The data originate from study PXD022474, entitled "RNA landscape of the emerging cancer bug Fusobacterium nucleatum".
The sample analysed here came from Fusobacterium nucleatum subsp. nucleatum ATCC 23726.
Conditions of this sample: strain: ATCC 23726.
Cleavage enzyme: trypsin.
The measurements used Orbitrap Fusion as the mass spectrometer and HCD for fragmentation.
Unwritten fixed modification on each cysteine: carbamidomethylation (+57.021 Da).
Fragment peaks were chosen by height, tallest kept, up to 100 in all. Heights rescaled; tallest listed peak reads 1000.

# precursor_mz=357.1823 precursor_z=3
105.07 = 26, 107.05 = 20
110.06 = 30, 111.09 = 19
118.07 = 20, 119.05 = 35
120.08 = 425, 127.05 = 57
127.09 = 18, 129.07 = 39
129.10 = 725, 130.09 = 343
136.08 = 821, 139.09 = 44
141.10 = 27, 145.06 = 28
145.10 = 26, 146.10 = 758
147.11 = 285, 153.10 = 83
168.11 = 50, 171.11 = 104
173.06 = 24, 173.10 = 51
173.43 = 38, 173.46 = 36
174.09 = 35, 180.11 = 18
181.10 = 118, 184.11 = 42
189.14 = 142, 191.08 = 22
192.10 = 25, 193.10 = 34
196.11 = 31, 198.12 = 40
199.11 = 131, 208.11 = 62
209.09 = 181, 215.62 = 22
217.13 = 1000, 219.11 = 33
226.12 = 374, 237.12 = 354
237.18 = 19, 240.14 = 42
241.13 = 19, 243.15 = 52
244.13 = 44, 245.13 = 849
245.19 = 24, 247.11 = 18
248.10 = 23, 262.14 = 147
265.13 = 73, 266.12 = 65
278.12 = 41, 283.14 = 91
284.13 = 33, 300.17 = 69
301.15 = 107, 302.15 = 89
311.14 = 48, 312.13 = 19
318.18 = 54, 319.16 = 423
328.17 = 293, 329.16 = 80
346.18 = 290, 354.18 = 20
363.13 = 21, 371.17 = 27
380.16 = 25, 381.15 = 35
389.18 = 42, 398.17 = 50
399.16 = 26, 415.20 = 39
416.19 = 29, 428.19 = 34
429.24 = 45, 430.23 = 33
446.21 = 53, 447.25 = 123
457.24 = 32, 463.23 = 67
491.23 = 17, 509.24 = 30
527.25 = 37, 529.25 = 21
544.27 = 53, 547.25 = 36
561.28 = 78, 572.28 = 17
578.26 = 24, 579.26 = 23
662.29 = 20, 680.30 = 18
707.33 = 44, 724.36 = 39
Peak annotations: 147.11 y1, 262.14 y2, 319.16 y3, 447.25 y4, 724.36 y6, 174.09 b1, 245.13 b2, 346.18 b3, 509.24 b4, 129.10 y1-H2O, 130.09 y1-NH3, 244.13 y2-H2O, 301.15 y3-H2O, 430.23 y4-NH3, 215.62 y4-NH3++, 544.27 y5-NH3, 707.33 y6-NH3, 328.17 b3-H2O, 491.23 b4-H2O, 146.10 a1, 217.13 a2, 318.18 a3, 145.06 int GD-CO, 173.06 int GD, 243.15 int NK, 278.12 int YN, 300.17 int NKG, 415.20 int NKGD, 463.23 int YNKG, 120.08 imm F, 136.08 imm Y
Sequence: [Delta:H(2)C(2)]-FATYNKGDK (fairly high, 85%)
Mods: an acetaldehyde adduct on the N-terminus
Calculated mass: 1068.5240 Da
Mass error: +1.0 ppm
Share of listed intensity explained: 66%
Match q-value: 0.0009
Protein: Major outer membrane protein (HMPREF0397_1003, D5RCR8)
Measured neutral mass: 1068.525 Da
Residues the ladder does not order: none